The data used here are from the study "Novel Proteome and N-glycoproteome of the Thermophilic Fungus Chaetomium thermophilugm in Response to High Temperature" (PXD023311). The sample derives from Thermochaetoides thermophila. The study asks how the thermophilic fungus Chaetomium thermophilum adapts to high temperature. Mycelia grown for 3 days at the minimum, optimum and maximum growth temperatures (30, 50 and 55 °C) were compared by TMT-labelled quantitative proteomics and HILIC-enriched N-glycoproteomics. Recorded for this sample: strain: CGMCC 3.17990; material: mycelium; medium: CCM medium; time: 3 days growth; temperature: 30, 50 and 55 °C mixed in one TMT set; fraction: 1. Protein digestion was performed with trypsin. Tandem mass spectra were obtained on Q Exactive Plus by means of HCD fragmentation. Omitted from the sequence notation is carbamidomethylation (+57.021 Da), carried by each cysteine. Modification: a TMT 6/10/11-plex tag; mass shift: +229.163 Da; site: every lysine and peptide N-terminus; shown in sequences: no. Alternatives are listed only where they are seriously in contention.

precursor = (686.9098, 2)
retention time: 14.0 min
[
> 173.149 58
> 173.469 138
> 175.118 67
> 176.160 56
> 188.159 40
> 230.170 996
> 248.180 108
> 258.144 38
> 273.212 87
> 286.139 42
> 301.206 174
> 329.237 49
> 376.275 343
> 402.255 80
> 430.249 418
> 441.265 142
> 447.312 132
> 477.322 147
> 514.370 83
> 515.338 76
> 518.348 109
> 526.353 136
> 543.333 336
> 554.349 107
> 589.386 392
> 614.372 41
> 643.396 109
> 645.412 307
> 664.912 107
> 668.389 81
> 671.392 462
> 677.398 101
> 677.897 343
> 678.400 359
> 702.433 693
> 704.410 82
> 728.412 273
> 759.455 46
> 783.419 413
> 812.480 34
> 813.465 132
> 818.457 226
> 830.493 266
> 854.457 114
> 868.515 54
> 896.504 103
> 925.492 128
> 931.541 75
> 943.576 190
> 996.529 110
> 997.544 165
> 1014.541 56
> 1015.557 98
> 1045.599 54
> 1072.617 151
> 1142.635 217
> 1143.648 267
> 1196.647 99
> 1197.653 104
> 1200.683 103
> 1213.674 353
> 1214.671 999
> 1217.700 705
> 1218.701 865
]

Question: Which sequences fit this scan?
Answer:
1) AELQGPATK - secure

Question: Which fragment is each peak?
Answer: 230.17 = tag ion, 702.43 = y5, 671.39 = b4, 430.25 = b2, 678.40 = precursor-17^2, 376.28 = y1, 543.33 = b3, 645.41 = y4, 728.41 = b5, 830.49 = y6, 943.58 = y7, 301.21 = b1, 997.54 = b8, 1072.62 = y8, 477.32 = y2, 813.47 = y6-17, 643.40 = a4, 896.50 = b7, 273.21 = a1, 402.26 = a2, 515.34 = a3, 812.48 = y6-18

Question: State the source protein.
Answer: Kelch repeat-containing protein (CTHT_0037860, G0S878, Chaetomium thermophilum), residues 640 to 648.

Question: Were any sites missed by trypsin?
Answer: The peptide contains none.

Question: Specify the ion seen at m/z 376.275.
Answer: m/z 376.275 = y1; the last residue (K), charge 1+.